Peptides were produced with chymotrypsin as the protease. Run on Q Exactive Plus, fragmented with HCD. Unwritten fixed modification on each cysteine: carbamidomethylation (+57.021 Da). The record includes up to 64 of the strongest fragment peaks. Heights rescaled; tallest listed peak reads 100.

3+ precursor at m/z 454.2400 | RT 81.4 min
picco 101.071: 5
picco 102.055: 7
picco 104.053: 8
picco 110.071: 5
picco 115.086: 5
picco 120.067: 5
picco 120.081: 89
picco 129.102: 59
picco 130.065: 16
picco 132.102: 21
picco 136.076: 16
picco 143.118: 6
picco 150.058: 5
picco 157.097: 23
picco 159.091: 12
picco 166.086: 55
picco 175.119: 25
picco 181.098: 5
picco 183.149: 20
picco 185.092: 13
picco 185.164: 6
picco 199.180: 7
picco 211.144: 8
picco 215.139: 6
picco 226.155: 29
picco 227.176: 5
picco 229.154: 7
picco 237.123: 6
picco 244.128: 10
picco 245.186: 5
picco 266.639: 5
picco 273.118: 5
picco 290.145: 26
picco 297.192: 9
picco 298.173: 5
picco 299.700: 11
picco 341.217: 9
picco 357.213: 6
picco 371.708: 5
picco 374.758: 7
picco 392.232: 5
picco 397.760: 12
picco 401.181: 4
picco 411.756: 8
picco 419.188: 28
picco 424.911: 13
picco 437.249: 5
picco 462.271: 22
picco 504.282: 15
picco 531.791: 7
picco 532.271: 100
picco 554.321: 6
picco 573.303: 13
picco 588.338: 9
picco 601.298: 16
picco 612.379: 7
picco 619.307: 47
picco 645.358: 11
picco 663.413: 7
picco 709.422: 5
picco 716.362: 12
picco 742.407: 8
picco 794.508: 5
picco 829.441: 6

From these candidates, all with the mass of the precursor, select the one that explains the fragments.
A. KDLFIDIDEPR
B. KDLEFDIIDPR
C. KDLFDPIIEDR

KDLFDPIIEDR, labeled C. Matches (b and y ions) = 4 for A, 3 for B and 14 for C.

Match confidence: 0.99
Fragment ions: y1 (175.119), y2 (290.145), y3 (419.188), y4 (532.271), y4++ (266.639), y5 (645.358), y6 (742.407), y6++ (371.708), b2 (244.128), b3 (357.213), b4 (504.282), b5 (619.307), b6 (716.362), b7 (829.441), y2-NH3 (273.118), y3-H2O (401.181), b5-H2O (601.298), int(PI-CO) (183.149), int(II-CO) (199.180), int(PI) (211.144), int(II) (227.176), imm(E) (102.055), imm(F) (120.081)